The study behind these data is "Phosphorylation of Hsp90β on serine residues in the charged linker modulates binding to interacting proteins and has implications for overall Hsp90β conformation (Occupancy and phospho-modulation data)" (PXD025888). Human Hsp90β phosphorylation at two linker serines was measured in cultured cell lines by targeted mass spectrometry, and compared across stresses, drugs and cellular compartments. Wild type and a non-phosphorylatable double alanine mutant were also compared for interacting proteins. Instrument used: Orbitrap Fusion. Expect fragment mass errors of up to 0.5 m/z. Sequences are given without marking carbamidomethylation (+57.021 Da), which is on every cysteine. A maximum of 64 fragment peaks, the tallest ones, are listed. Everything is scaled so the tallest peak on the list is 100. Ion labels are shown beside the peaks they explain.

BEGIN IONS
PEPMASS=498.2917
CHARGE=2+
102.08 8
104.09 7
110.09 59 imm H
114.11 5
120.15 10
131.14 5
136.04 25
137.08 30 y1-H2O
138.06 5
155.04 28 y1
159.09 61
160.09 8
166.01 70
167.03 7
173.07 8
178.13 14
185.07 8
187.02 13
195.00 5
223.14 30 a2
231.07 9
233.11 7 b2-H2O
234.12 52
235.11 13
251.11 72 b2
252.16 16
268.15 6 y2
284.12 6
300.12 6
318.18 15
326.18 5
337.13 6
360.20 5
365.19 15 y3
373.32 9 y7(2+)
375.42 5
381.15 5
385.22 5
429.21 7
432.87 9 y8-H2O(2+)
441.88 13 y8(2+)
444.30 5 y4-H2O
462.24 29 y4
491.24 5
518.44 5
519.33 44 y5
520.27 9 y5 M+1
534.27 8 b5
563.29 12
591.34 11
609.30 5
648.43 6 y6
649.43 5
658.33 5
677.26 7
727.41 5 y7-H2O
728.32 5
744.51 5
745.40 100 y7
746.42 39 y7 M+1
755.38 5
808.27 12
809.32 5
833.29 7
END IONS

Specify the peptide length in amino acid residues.
9 residues.

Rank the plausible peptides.
IHPEGPPLK(+8.01)
Estimated confidence: secure
Alternatives: none in contention

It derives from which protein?
Telomere length regulation protein TEL2 homolog (TELO2, Q9Y4R8), residues 417 to 425.